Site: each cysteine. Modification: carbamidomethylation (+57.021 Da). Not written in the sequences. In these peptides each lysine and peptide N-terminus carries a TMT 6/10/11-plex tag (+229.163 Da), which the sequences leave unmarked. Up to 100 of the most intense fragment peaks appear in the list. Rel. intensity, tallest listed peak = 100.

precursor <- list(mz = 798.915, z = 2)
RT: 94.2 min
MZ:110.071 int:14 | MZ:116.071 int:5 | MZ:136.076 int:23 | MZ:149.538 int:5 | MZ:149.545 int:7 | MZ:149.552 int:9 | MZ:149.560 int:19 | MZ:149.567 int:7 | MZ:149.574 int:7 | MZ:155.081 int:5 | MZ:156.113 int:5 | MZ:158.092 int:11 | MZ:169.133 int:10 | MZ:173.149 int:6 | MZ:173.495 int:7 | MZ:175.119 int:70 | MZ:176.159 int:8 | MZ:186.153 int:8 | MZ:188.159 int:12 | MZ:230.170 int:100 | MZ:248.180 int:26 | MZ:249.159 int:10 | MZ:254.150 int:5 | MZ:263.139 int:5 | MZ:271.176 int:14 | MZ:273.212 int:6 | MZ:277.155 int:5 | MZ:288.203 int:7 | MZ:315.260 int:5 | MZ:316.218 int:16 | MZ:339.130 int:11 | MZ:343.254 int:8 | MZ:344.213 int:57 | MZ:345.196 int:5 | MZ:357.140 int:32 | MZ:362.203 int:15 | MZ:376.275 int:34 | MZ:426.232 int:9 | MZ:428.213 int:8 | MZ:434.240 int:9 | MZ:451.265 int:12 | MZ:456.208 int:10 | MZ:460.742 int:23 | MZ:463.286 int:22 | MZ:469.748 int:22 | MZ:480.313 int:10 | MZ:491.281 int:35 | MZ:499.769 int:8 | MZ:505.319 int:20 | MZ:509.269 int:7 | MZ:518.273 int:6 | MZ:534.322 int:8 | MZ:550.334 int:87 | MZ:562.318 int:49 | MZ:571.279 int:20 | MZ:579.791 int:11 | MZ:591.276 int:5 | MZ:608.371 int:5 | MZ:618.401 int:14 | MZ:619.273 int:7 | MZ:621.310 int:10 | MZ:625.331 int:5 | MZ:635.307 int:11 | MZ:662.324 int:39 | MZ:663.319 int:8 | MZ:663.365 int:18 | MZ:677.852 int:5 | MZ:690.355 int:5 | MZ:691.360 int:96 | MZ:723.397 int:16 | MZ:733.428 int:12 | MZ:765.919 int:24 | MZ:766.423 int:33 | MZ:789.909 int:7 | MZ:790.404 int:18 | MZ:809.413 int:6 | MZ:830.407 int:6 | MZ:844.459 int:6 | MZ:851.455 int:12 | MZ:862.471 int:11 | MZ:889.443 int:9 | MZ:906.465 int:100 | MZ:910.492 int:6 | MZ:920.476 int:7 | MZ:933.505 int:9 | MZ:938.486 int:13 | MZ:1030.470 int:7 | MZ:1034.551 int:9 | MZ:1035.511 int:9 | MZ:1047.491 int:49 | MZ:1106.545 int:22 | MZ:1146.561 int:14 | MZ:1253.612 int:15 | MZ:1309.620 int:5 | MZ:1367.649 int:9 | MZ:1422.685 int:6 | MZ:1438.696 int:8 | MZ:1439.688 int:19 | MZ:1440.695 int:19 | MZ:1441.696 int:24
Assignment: NFAEPGSDVYLR
Confidence in the match: 99%
Cleavages seen: 9 of 11 | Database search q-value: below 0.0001
Peak identities: 175.12 is y1 +R, 288.20 is y2 +L, 451.27 is y3 +Y, 550.33 is y4 +V, 809.41 is y7 +GSD, 906.47 is y8 +P, 1035.51 is y9 +E, 1106.55 is y10 +A, 1253.61 is y11 +F, 344.21 is b1 +N, 491.28 is b2 +F, 562.32 is b3 +A, 691.36 is b4 +E, 1047.49 is b8, 1146.56 is b9 +V, 1309.62 is b10 +Y, 158.09 is y1-NH3, 271.18 is y2-NH3, 434.24 is y3-NH3, 889.44 is y8-NH3, 1030.47 is b8-NH3, 316.22 is a1, 463.29 is a2, 534.32 is a3, 663.37 is a4, 789.91 is p-H2O²⁺, 790.40 is p-NH3²⁺, 155.08 is internal PG, 249.16 is internal YL-CO, 263.14 is internal VY, 277.16 is internal YL, 357.14 is internal PGSD, 456.21 is internal PGSDV, 619.27 is internal PGSDVY, 136.08 is Y immonium, 230.17 is whole tag

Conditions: The sample was taken from Sus scrofa domesticus. Conditions of this sample: strain: Large White; material: myocardial tissue. The protein sample was treated with trypsin for digestion. Instrument: Orbitrap Fusion; fragmentation: HCD.